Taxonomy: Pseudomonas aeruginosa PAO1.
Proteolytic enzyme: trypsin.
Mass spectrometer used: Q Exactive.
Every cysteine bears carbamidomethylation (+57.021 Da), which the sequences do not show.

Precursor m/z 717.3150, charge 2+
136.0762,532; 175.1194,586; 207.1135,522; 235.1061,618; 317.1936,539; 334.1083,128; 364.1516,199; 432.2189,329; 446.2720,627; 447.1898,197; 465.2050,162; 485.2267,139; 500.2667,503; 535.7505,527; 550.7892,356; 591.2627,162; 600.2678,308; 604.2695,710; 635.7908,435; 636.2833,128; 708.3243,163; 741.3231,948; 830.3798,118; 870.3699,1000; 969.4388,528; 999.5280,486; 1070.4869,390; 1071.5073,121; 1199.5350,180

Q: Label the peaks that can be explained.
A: 136.08 [Imm-Y]; 175.12 [y1]; 207.11 [a2]; 235.11 [b2]; 317.19 [y3]; 364.15 [b3]; 432.22 [y4]; 447.19 [b4-H2O]; 465.21 [b4]; 485.23 [y9++]; 535.75 [y10++]; 591.26 [y11-H2O++]; 600.27 [y11++]; 604.27 [y6]; 635.79 [y12++]; 708.32 [precursor-H2O++]; 741.32 [y7]; 830.38 [b7]; 870.37 [y8]; 969.44 [y9]; 1070.49 [y10]; 1199.54 [y11]

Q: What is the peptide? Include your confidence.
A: YAETVEHGDDAAR - fairly confident